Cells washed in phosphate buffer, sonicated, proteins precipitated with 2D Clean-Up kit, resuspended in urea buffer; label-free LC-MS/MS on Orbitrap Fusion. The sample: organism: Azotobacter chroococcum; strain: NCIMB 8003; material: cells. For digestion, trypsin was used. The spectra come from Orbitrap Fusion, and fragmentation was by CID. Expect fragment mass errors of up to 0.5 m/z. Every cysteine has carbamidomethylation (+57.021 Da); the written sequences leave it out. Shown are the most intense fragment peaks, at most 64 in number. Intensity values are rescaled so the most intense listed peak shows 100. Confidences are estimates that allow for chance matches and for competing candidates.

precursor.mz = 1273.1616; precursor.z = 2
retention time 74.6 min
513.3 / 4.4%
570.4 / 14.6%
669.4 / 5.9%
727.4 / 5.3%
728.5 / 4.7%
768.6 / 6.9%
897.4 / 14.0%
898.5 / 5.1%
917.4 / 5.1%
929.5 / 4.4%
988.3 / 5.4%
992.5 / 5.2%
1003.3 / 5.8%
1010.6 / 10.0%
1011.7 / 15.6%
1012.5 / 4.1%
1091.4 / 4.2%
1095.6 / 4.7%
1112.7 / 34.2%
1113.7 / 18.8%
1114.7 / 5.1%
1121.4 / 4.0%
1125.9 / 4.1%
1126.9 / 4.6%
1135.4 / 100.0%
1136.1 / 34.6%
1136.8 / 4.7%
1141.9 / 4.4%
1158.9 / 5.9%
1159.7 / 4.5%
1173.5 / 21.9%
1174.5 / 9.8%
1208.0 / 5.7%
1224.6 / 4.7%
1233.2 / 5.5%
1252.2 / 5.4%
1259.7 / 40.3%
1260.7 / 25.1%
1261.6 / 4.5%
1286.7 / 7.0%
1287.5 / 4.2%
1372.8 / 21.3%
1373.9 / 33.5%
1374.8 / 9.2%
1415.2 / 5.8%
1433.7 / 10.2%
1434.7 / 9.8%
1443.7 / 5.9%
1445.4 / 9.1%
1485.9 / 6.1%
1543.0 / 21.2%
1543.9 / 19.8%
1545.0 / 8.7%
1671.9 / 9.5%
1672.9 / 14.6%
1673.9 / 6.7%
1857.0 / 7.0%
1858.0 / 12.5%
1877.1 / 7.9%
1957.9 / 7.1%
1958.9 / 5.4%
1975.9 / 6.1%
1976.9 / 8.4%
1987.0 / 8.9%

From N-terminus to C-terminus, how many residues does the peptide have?
Peptide length = 24 residues.

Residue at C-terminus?
Lysine (K)

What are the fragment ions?
513.3 = y5; 570.4 = y6 +G; 669.4 = y7 +V; 768.6 = y8 +V; 1011.7 = y10 +NE; 1112.7 = y11 +T; 1259.7 = y12 +F; 1372.8 = y13 +L; 1485.9 = y14 +L; 1543.0 = y15 +G; 1671.9 = y16 +E; 1857.0 = y18 +GQ; 1135.4 = y22++; 1003.3 = b9; 1173.5 = b11 +GL; 1286.7 = b12 +L; 1433.7 = b13 +F; 1975.9 = b18; 1095.6 = y11-NH3; 1957.9 = b18-H2O; 1012.5 = y10 13C; 1113.7 = y11 13C; 1174.5 = b11 13C; 1260.7 = y12 13C; 1434.7 = b13 13C; 1543.9 = y15 13C; 1976.9 = b18 13C

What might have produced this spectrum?
  FEPADEGQEGLLFTNEVVGGVIPK | almost certain

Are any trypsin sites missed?
It has none.

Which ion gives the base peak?
The peak at m/z 1135.4 is assigned to y22++, which represents the last 22 residues (PADEGQEGLLFTNEVVGGVIPK), charge 2+.

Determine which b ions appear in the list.
b9, b11, b12, b13 and b18.

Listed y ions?
y5, y6, y7, y8, y10, y11, y12, y13, y14, y15, y16, y18 and y22.